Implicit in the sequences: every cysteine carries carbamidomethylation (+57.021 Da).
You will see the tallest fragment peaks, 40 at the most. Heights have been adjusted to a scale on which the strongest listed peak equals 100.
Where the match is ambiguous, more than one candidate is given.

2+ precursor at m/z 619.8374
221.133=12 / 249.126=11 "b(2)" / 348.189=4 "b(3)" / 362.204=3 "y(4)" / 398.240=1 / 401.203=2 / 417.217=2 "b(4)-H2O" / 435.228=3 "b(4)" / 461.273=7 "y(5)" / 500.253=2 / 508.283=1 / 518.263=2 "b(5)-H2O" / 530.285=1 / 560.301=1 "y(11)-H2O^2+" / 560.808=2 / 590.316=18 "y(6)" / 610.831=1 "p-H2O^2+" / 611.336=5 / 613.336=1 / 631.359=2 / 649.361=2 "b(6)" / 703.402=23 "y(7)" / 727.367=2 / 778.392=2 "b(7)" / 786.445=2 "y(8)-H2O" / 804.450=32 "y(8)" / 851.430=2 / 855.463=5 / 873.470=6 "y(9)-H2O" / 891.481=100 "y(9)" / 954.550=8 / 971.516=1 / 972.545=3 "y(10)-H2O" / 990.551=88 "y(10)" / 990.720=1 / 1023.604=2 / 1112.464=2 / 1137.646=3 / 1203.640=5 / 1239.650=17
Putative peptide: TFVSTIEVGSAK
Probability correct: 99%
Alternative assignments: nothing close
Elemental formula: C55H91N13O19
Error: +3.9 ppm
Cleavages seen: 7 of 11
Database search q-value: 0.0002
Termini: one end was not made by the enzyme

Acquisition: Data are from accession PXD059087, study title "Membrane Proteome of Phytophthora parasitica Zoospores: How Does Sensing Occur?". Source species: Phytophthora nicotianae. The digest was prepared with trypsin. Acquired on timsTOF Pro.